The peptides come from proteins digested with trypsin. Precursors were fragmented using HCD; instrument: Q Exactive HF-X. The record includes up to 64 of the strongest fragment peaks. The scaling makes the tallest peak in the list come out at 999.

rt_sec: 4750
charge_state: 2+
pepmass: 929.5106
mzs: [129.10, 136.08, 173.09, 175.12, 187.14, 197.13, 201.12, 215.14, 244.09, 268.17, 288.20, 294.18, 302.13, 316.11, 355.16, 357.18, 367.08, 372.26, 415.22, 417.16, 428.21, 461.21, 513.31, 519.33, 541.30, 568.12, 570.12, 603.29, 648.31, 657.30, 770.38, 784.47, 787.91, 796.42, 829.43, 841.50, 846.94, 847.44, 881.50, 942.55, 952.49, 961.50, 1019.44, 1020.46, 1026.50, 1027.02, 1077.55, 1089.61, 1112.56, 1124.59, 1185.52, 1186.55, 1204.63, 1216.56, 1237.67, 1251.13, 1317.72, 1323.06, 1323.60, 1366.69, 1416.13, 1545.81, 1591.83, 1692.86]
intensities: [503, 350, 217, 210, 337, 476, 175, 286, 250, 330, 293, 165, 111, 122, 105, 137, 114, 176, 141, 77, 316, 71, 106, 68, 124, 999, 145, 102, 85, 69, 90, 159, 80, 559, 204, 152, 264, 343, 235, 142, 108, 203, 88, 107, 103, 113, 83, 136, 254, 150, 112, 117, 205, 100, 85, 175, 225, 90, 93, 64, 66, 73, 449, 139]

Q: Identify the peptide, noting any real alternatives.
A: ALQDILDFTGPPAFPKK (99%)

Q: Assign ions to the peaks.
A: y(1)-H2O 129.10, y(3) 372.26, b(4) 428.21, a(5) 513.31, y(4) 519.33, b(5) 541.30, y(7) 784.47, y(9) 942.55, y(10) 1089.61, y(11) 1204.63, y(12) 1317.72

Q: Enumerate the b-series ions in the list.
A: b4 and b5.